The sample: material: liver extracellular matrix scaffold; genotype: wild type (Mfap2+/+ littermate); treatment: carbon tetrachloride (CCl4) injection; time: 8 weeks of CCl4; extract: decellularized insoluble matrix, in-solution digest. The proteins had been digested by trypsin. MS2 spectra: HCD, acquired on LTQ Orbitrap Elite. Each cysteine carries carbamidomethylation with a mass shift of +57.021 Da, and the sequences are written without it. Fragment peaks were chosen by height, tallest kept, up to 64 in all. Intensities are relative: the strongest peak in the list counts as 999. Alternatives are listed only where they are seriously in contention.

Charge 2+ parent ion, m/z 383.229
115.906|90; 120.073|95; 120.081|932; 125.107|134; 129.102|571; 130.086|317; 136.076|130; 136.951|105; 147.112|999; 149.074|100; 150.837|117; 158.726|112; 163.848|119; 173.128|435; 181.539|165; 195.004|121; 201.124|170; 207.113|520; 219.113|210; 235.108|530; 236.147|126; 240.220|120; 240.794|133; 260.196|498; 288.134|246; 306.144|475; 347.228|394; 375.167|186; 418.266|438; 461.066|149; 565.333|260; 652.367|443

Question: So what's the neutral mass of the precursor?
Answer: In daltons, 764.443, from (m/z − 1.00728) × 2.

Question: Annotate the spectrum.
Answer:
mz,ion
120.08,imm F
129.10,y(1)-H2O
130.09,y(1)-NH3
147.11,y(1)
173.13,a(2)
201.12,b(2)
207.11,int. SF-CO
219.11,int. FA
235.11,int. SF
260.20,y(2)
288.13,int. SFA-H2O
306.14,int. SFA
347.23,y(3)
418.27,y(4)
565.33,y(5)
652.37,y(6)

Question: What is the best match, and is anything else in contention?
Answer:
1. LSFASLK (99%)